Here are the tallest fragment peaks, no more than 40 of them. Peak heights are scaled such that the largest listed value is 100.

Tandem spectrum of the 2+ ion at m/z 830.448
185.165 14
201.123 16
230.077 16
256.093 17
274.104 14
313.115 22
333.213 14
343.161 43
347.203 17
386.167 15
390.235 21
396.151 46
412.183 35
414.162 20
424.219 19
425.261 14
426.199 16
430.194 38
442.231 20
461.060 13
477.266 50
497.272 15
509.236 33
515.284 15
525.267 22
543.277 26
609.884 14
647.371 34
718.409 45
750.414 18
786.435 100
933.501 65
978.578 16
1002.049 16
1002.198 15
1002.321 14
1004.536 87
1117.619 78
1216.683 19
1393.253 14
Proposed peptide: IGGDTVIASQAGISGSVK (prob. 99%)
Mods: none | Formula: C70H122N20O26 | Intensity explained: 53% | Cleavages seen: 10 of 17 | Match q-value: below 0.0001 | Protein: UDP-3-O-acylglucosamine N-acyltransferase (lpxD, Q8KCQ3) | Protein's organism: Chlorobaculum tepidum | Residues the ladder does not order: I1-D4, S9-Q10, G12-I13, S16-K18
Interpreted peaks: {"201.123": "int(TV)", "230.077": "int(GGD)", "256.093": "int(GDT-H2O)", "274.104": "int(GDT)", "333.213": "y3", "343.161": "b4", "390.235": "y4", "426.199": "b5-H2O", "477.266": "y5", "515.284": "a6", "525.267": "b6-H2O", "543.277": "b6", "647.371": "y7", "718.409": "y8", "933.501": "y10", "1004.536": "y11", "1117.619": "y12", "1216.683": "y13"}

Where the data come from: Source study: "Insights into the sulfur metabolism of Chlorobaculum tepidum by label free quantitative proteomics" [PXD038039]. The biological material was derived from Chlorobaculum tepidum TLS. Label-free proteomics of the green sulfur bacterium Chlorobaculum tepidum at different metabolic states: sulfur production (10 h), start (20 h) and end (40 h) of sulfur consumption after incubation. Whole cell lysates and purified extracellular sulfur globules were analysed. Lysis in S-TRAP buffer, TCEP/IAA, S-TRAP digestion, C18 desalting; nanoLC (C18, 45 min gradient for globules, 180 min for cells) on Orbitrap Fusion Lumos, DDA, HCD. Conditions of this sample: material: whole cell lysate; time: 40 hours post incubation. The protease used was trypsin. Method used for fragmentation: HCD.